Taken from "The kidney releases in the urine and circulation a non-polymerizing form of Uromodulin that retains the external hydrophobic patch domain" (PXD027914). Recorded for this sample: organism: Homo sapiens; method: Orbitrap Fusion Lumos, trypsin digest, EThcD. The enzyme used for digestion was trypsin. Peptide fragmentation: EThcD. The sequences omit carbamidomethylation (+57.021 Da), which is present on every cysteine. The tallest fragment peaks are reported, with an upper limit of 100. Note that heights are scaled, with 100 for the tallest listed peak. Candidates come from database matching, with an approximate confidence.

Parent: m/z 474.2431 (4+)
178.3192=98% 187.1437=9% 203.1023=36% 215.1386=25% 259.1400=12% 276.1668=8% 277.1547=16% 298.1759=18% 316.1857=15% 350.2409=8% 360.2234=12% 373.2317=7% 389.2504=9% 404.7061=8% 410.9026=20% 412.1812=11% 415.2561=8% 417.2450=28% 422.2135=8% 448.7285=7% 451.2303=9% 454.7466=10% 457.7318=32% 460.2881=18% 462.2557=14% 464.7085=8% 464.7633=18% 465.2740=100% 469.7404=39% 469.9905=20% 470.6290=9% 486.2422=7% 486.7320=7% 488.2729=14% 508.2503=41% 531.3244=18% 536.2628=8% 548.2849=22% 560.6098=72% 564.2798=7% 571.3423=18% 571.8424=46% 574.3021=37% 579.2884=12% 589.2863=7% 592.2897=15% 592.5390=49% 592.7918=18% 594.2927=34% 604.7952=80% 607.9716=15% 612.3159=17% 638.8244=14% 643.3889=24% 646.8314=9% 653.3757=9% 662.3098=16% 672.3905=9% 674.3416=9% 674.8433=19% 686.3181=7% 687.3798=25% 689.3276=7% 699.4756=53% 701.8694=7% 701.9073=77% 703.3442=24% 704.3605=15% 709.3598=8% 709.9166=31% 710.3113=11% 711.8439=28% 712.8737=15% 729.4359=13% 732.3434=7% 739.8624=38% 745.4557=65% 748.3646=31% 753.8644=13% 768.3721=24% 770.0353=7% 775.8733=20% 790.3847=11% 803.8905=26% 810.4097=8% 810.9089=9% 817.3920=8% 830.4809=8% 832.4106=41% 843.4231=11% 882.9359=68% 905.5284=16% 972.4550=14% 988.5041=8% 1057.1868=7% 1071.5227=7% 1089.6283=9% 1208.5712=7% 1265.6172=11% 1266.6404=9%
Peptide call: ITGAGMAESHVHDVQITK
Est. probability: 0.99
Mass error: +1.0 ppm
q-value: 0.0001
Interpreted peaks:
- 187.1437: a2
- 215.1386: b2
- 360.2234: c4
- 417.2450: c5
- 451.2303: int VHDV
- 462.2557: z8 2+
- 469.7404: prec-H2O 4+
- 469.9905: prec-NH3 4+
- 486.7320: c10 2+
- 536.2628: c11 2+
- 548.2849: c6
- 560.6098: y16 3+
- 571.3423: y5-NH3
- 574.3021: z10 2+
- 594.2927: y17 3+
- 604.7952: c12 2+
- 638.8244: z11 2+
- 646.8314: y11 2+
- 662.3098: c13 2+
- 674.3416: z12 2+
- 687.3798: z6
- 711.8439: c14 2+
- 739.8624: z13 2+
- 748.3646: c8
- 768.3721: z14 2+
- 775.8733: c15 2+
- 803.8905: z15 2+
- 832.4106: c16 2+
- 882.9359: c17 2+
- 972.4550: c10
- 1071.5227: c11
- 1208.5712: c12
Likely also present: TTLTAALTR, 2+, precursor 474.28. Ions: b2 203.1023, y2 276.1668, b3 316.1857, y3 389.2504, y4 460.2881, b5 488.2729, y5 531.3244, b7 672.3905, y7 745.4557